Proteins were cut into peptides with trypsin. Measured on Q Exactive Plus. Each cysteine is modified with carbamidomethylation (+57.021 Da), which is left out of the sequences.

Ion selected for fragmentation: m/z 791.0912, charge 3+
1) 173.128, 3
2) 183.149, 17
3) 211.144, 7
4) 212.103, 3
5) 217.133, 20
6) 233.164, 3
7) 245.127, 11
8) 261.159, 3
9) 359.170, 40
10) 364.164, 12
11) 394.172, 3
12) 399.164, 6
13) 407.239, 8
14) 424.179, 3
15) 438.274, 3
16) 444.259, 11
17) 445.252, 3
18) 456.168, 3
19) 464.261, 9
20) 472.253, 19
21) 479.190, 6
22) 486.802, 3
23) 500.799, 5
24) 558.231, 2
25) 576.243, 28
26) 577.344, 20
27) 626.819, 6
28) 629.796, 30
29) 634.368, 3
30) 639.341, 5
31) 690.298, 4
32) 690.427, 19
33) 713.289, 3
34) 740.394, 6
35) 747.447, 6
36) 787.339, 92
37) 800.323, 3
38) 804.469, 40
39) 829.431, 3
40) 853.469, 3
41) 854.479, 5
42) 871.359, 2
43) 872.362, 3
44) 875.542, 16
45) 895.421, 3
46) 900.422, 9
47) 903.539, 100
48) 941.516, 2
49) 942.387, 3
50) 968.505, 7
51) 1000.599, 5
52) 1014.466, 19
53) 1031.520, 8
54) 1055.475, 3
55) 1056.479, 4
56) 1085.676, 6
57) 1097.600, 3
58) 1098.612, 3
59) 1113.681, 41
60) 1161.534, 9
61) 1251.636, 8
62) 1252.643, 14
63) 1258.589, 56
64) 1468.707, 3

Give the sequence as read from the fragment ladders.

For precursor m/z 791.0912 and charge 3+: neutral mass 2370.252 Da.

y ions: C-terminus first, starting mass water plus a proton (19.018):
y ion 364.164: +345.146 = a gap of unknown composition
y ion 479.190: +115.026 = D
y ion 576.243: +97.053 = P
y ion 787.339: +211.096 = maybe N + P; order not shown
y ion 900.422: +113.083 = L/I
y ion 1014.466: +114.044 = N
y ion 1161.534: +147.068 = F
y ion 1258.589: +97.055 = P
Whole peptide (MH+) minus the last y ion: 1112.67 = a gap of unknown composition

b ladder, read from the N-terminal end, beginning with a proton (1.007):
b ion 407.239: +406.232 = a gap of unknown composition
b ion 464.261: +57.022 = G
b ion 577.344: +113.083 = L/I
b ion 690.427: +113.083 = L/I
b ion 747.447: +57.020 = G
b ion 804.469: +57.022 = G
b ion 903.539: +99.070 = V
b ion 1000.599: +97.060 = P
b ion 1113.681: +113.082 = L/I

Result: <gap 406.232>GLLGGVPLPFNL<gap 211.096>PD<gap 345.146>, incomplete where a mass is shown. I and L are not distinguished.

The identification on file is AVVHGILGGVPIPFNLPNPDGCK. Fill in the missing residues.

406.232 Da is AVVH, whose residues add up to 406.233.
211.096 Da is PN, whose residues add up to 211.096.
345.146 Da is GC[+57.0215]K, whose residues add up to 345.147.
Peptide mass: 2370.252 Da (calculated).

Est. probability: 0.99
Assigned peaks:
internal PI-CO 183.15
internal PI 211.14
internal PN 212.10
internal PF-CO 217.13
internal PF 245.13
internal PFN 359.17
y3 364.16
y7²⁺ 394.17
b4 407.24
internal PNPD 424.18
b5 464.26
internal IPFN 472.25
y4 479.19
b11²⁺ 500.80
y5-H2O 558.23
y5 576.24
b6 577.34
y11²⁺ 629.80
b7 690.43
b8 747.45
y7 787.34
b9 804.47
a10 875.54
y8 900.42
b10 903.54
b11 1000.60
y9 1014.47
a12 1085.68
b12 1113.68
y10 1161.53
y11 1258.59
Probably co-isolated: SLNAPDDQLYPWDLTSTYIR (3+, m/z 790.05): y5 639.34, y6 740.39, y8 968.51, y10 1251.64